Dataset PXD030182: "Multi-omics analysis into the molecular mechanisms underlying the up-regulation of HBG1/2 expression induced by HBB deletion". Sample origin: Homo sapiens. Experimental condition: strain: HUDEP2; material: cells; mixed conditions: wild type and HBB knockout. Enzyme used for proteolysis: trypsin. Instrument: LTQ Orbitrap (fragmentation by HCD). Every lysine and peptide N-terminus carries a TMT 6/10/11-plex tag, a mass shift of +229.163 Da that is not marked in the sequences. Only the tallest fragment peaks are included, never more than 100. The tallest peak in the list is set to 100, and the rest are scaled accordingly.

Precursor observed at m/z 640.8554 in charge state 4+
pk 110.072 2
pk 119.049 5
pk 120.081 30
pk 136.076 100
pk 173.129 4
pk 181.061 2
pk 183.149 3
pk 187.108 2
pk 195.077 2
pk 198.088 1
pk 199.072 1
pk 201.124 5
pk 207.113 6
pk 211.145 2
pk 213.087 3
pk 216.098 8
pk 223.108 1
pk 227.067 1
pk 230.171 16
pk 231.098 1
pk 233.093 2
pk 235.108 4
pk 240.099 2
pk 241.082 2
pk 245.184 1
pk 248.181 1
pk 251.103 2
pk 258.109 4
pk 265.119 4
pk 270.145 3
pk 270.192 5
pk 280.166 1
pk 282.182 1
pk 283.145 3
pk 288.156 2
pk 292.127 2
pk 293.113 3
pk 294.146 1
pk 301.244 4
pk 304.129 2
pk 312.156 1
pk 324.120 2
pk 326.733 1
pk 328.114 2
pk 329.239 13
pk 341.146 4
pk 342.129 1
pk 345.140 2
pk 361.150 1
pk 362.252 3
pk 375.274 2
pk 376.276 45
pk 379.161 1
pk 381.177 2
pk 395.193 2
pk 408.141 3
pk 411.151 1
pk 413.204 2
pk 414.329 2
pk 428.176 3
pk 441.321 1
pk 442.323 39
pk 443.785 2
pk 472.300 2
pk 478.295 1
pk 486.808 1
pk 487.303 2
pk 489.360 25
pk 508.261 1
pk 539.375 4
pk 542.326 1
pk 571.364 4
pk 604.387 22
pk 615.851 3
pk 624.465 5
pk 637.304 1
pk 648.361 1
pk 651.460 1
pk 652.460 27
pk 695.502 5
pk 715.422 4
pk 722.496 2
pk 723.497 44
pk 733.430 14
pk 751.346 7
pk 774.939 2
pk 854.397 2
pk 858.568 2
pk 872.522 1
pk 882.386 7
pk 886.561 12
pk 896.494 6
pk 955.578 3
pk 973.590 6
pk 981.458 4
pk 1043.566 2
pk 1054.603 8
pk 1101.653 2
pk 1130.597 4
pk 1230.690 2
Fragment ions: imm(F) (120.081), imm(Y) (136.076), internal TV-CO (173.129), internal LP-CO (183.149), internal VS (187.108), internal SQ-H2O (198.088), internal TV (201.124), internal AY-CO (207.113), internal LP (211.145), internal ET-H2O (213.087), internal SQ (216.098), internal YS-CO (223.108), cleaved tag (230.171), internal ET (231.098), internal YS-H2O (233.093), internal AY (235.108), internal QE-H2O (240.099), y2(2+) (245.184), internal YS (251.103), internal QE (258.109), internal YE-CO (265.119), internal TVS-H2O (270.145), internal PLA (282.182), internal TVS (288.156), internal YE (293.113), a1 (301.244), b1 (329.239), internal SQE (345.140), internal YSQ-H2O (361.150), y1 (376.276), internal YSQ (379.161), internal YED (408.141), a2 (414.329), b2 (442.323), y2 (489.360), b3 (539.375), y3 (604.387), a4 (624.465), b4 (652.460), a5 (695.502), y4-H2O (715.422), b5 (723.497), y4 (733.430), a6 (858.568), b6 (886.561), y5 (896.494), b7-H2O (955.578), b7 (973.590), y6 (1043.566), b8 (1101.653), y7 (1130.597), b9 (1230.690)
Top candidate: VLPLAYSQETVSFYEDLK
Match probability: 99%
PTMs: only the fixed ones | Mass error: +1.8 ppm | Cleavages seen: 16 of 17 | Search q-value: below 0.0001 | Taxon: Homo sapiens | Order taken from the database: T10-V11